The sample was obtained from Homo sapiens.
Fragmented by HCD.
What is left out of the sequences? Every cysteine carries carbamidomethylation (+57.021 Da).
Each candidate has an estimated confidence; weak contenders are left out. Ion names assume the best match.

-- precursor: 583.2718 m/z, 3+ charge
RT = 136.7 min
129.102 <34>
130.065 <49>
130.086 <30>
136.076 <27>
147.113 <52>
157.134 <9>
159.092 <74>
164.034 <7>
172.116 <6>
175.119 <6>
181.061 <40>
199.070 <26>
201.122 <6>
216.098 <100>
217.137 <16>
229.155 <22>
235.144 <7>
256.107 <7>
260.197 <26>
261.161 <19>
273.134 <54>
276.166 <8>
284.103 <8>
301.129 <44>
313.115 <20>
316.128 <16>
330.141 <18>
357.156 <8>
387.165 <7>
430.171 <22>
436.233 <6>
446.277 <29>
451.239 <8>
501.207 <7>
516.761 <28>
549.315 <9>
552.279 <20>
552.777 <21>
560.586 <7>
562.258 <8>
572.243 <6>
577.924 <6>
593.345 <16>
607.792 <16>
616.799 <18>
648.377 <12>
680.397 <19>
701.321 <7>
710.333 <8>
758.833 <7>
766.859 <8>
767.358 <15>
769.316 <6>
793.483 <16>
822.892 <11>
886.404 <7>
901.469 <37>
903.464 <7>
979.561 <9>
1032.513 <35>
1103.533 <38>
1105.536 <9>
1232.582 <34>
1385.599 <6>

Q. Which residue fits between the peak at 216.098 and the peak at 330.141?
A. The spacing of 114.043 matches asparagine (N), whose residue mass is 114.043.

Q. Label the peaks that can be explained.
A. 147.113 y1, 260.197 y2, 446.277 y3, 593.345 y4, 901.469 y7, 451.239 y7 2+, 1032.513 y8, 516.761 y8 2+, 552.279 y9 2+, 1232.582 y10, 616.799 y10 2+, 766.859 y12 2+, 216.098 b2, 330.141 b3, 129.102 y1-H2O, 130.086 y1-NH3, 607.792 y10-H2O 2+, 701.321 y11-NH3 2+, 199.070 b2-NH3, 313.115 b3-NH3, 273.134 int NW-CO, 301.129 int NW, 316.128 int WE, 387.165 int WEA, 430.171 int NWE, 501.207 int NWEA, 159.092 imm. W, 552.777 y9 2+ isotope

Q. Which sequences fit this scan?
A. SQNWEAMGNHFWIK
Confidence: very strong, 99%

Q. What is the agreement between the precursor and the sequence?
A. The calculated m/z is 583.2718, so the error is -0.1 ppm.

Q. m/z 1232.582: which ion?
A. m/z 1232.582 = y10; the last 10 residues (EAMGNHFWIK), charge 1+.

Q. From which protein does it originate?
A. Transformation/transcription domain-associated protein (TRRAP, Q9Y4A5), residues 2480 to 2493.